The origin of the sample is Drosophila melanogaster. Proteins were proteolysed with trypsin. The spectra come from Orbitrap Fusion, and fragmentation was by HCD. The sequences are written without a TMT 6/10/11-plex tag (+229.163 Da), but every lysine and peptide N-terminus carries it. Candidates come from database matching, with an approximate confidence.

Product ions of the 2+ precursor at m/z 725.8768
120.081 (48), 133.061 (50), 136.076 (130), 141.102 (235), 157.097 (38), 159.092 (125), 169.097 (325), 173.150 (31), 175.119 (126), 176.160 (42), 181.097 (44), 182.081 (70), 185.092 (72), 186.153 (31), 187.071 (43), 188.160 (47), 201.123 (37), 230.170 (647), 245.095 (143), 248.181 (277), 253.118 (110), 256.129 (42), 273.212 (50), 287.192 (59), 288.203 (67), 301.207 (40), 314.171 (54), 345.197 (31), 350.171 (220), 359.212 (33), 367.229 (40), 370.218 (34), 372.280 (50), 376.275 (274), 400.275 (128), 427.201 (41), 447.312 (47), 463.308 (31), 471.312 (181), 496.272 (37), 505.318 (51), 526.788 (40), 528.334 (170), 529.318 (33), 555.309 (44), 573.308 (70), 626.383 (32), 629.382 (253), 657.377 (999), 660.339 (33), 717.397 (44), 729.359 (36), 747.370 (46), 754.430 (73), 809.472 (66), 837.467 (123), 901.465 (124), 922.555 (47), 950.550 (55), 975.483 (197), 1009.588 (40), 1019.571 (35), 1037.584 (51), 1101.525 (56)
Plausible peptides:
* GLAGEPM[Oxidation]LSPAY 0.99
Mass error: +1.0 ppm
Bonds covered: 10 of 11
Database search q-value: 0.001
Observed mass: 1449.739 Da
Order not shown by the fragments: L8-S9
Assignments: 136.076 is immonium Y | 182.081 is y1 | 230.170 is cleaved tag | 253.118 is y2 | 256.129 is int SPA | 287.192 is b1 | 350.171 is y3 | 372.280 is a2 | 400.275 is b2 | 471.312 is b3 | 528.334 is b4 | 629.382 is a5 | 657.377 is b5 | 754.430 is b6 | 837.467 is b7-CH4SO | 901.465 is b7 | 950.550 is b8-CH4SO | 1037.584 is b9-CH4SO